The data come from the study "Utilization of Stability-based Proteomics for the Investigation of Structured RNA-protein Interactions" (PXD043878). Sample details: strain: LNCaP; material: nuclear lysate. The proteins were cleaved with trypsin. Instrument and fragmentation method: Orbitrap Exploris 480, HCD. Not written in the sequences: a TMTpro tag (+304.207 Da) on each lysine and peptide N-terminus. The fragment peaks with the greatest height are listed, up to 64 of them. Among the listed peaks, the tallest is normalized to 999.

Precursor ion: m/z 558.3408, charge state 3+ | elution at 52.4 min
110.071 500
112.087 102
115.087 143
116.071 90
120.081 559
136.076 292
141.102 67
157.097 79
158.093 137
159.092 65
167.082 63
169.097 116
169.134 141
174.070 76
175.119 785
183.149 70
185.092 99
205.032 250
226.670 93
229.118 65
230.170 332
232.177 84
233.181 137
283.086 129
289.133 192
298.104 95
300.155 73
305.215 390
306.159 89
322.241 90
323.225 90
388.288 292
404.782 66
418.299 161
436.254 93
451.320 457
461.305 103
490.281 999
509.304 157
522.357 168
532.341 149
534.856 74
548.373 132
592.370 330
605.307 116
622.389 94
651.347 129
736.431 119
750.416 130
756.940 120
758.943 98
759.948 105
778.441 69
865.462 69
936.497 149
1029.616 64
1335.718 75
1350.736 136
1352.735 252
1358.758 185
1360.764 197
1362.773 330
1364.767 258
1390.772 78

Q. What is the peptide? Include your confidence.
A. KAFLN[Deamidated]AIMR - confident

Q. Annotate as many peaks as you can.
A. immonium R-NH3 = 112.087, immonium F = 120.081, y1-NH3 = 158.093, y1 = 175.119, y2-NH3 = 289.133, LN[Deamidated]A internal = 300.155, tag ion = 305.215, y2 = 306.159, b2++ = 404.782, y4 = 490.281, b4++ = 534.856, b5++ = 592.370, y5 = 605.307, y7 = 865.462, y8 = 936.497

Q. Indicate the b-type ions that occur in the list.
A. b2, b4 and b5.